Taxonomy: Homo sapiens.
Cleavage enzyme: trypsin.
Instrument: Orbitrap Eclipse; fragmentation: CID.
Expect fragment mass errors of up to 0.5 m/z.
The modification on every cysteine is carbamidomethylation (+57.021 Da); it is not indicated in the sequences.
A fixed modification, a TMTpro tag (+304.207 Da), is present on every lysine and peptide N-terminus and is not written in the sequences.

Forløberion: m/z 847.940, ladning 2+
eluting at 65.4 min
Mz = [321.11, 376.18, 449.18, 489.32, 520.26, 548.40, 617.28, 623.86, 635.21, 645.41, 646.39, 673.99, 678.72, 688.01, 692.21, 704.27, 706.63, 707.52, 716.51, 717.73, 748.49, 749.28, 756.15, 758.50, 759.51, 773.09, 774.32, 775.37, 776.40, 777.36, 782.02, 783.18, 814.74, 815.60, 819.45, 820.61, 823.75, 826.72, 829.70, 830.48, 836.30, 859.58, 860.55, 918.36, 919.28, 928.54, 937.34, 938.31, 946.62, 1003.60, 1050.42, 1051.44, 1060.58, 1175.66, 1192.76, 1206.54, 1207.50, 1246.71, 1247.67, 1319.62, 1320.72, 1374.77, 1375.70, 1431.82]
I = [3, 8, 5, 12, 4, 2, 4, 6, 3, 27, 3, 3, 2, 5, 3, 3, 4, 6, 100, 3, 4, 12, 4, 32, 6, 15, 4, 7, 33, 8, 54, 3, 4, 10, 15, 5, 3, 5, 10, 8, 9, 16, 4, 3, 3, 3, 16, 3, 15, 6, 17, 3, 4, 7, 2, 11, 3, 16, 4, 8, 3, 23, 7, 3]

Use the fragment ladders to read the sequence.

The precursor at m/z 847.940, charge 2+, has a neutral mass of 1693.865 Da.

y ladder, read from the C-terminal end, beginning with water plus a proton (19.018):
y? 321.11: +302.09 = an unassigned stretch
y? 449.18: +128.07 = Q
y? 520.26: +71.08 = A
y? 635.21: +114.95 = D
y? 692.21: +57.00 = G
y? 749.28: +57.07 = G
y? 836.30: +87.02 = S
y? 937.34: +101.04 = T
y? 1050.42: +113.08 = L/I
y? 1206.54: +156.12 = a gap that could be R, or G + V
y? 1319.62: +113.08 = L/I
Last y ion to whole peptide (MH+): 375.25 = A with the terminal +304.21

Series: b; read from: N-terminus; start: a proton (1.007):
b1 376.18: +375.17 = A with the terminal +304.21
b2 489.32: +113.14 = L/I
b? 645.41: +156.09 = a gap that could be R, or G + V
b? 758.50: +113.09 = L/I
b? 859.58: +101.08 = T
b? 946.62: +87.04 = S
b? 1003.60: +56.98 = G
b? 1060.58: +56.98 = G
b? 1175.66: +115.08 = D
b? 1246.71: +71.05 = A
b? 1374.77: +128.06 = Q
b? 1431.82: +57.05 = G
Last b ion to MH+ minus water: 245.04 = a gap that could be M + N

What the steps support is AL(156.09 Da)LTSGGDAQG(245.04 Da); they leave the rest open. Mass does not tell L from I, so L stands for either.

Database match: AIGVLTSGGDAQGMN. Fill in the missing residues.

- GV: calculated 156.090, observed 156.09
- MN: calculated 245.083, observed 245.04
Whole peptide: calculated 1693.863 Da, measured 1693.865.

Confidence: firm, 99%
Identified fragments: 321.11 y3+; 376.18 b1+; 449.18 y4+; 489.32 b2+; 520.26 y5+; 635.21 y6+; 645.41 b4+; 646.39 b4+ iso1; 692.21 y7+; 749.28 y8+; 758.50 b5+; 759.51 b5+ iso1; 836.30 y9+; 859.58 b6+; 860.55 b6+ iso1; 928.54 b7-H2O+; 937.34 y10+; 938.31 y10+ iso1; 946.62 b7+; 1003.60 b8+; 1050.42 y11+; 1051.44 y11+ iso1; 1060.58 b9+; 1175.66 b10+; 1206.54 y13+; 1207.50 y13+ iso1; 1246.71 b11+; 1247.67 b11+ iso1; 1319.62 y14+; 1320.72 y14+ iso1; 1374.77 b12+; 1375.70 b12+ iso1; 1431.82 b13+